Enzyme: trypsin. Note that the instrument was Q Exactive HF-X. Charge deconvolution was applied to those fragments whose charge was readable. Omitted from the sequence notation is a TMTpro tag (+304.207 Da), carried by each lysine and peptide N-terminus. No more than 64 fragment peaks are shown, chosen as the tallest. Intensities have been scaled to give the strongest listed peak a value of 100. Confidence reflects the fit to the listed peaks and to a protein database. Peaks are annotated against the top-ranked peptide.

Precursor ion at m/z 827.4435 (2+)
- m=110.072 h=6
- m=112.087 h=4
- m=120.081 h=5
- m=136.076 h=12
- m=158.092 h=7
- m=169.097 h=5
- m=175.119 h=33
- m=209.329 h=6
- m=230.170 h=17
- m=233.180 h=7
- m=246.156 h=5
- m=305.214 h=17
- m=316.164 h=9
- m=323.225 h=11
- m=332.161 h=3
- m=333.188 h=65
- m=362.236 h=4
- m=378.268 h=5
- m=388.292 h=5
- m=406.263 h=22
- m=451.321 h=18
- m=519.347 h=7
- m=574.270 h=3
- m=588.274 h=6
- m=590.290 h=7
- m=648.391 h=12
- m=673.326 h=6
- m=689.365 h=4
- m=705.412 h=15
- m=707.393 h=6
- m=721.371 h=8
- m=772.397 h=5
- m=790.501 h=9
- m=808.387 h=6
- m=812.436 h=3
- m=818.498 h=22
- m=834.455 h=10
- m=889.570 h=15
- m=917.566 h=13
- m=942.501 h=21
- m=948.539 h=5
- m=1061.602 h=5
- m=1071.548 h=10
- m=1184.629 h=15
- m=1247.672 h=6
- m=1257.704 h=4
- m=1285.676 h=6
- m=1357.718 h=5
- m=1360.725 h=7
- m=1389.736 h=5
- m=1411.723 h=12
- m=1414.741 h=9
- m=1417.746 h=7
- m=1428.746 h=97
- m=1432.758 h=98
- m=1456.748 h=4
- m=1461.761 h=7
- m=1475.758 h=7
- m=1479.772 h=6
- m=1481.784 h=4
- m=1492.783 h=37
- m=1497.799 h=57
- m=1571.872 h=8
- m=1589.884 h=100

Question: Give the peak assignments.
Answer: 175.119: y1 +R, 246.156: y2 +A, 333.188: y3 +S, 590.290: y6 +AAD, 406.263: b1 +T, 519.347: b2 +I, 648.391: b3 +E, 705.412: b4 +G, 818.498: b5 +I, 917.566: b6 +V, 1479.772: b12, 158.092: y1-NH3, 316.164: y3-NH3, 673.326: y7-CH4SO, 772.397: y8-CH4SO, 942.501: y10-CH4SO, 1071.548: y11-CH4SO, 1184.629: y12-CH4SO, 1257.704: b10-CH4SO, 1461.761: b12-H2O, 378.268: a1, 790.501: a5, 889.570: a6, 112.087: Imm-R-NH3, 305.214: whole tag

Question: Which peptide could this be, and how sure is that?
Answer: TIEGIVM(ox)AADSAR
How sure: 99%
Competing matches: none found

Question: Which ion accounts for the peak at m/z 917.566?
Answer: m/z 917.566, ion b6, the first 6 residues (TIEGIV), charge 1+.

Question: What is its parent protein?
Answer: Sarcalumenin (SRL, Q86TD4), residues 145 to 157.